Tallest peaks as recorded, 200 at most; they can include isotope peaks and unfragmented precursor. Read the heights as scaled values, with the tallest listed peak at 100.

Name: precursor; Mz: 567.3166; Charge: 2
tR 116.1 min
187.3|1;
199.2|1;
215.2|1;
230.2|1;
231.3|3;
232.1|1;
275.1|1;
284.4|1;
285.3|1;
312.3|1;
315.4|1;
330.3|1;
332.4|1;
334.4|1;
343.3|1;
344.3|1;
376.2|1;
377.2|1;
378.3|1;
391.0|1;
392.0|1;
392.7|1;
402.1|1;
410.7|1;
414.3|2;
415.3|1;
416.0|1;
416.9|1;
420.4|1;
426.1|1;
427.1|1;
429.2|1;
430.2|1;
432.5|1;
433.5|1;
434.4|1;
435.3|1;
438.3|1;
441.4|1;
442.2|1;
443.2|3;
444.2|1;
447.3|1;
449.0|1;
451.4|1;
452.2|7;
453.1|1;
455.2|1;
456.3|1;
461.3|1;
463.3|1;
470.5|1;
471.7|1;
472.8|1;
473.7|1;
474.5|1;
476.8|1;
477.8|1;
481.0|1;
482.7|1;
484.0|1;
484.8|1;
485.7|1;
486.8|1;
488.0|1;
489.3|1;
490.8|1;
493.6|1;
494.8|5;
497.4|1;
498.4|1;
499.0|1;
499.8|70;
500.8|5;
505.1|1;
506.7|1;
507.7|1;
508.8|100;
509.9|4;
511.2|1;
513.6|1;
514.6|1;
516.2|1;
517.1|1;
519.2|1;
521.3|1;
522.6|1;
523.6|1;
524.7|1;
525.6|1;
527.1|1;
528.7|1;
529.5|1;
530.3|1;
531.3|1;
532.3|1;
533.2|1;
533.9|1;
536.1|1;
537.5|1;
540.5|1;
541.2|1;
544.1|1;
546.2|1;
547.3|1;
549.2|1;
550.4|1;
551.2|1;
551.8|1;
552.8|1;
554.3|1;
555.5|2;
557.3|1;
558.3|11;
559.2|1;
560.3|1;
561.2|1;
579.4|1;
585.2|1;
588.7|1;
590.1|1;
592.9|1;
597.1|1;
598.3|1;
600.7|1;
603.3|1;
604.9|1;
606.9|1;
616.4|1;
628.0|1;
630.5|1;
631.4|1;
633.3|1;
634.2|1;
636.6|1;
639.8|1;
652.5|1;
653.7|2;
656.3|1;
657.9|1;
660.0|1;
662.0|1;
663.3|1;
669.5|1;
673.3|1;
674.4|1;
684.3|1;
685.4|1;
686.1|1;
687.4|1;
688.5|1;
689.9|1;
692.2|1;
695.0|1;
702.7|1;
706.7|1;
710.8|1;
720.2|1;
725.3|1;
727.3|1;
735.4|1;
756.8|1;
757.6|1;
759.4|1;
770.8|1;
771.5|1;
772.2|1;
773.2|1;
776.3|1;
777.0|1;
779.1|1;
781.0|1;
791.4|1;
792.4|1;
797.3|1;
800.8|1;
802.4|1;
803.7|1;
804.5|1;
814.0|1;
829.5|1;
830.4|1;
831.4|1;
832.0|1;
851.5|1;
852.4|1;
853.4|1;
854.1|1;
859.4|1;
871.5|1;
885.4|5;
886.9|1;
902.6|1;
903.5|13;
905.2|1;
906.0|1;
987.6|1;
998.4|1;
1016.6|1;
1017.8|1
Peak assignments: 231.3: y2; 558.3: precursor-H2O(2+); 885.4: b7-H2O; 903.5: b7
Likeliest peptide: (tmt)-IASN(deam)ADTIV [very likely]
Mods: a TMT 6/10/11-plex tag on the N-terminus and deamidation on N4
Chemical formula: C46[13C]4H85N10[15N]O18
Monoisotopic mass: 1132.6179 Da
Error: +0.7 ppm
Species: Paratrimastix pyriformis
Residues the ladder does not order: I1-T7, I8-V9

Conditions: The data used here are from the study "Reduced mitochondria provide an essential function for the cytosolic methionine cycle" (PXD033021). The sample was taken from Paratrimastix pyriformis. Recorded for this sample: material: cells; tmt channels: differential centrifugation subcellular fractions (LOPIT). Digestion: trypsin. Instrument used: Orbitrap Fusion. Fragmentation used: CID. Fragments were measured at unit resolution, so match them within 0.5 m/z.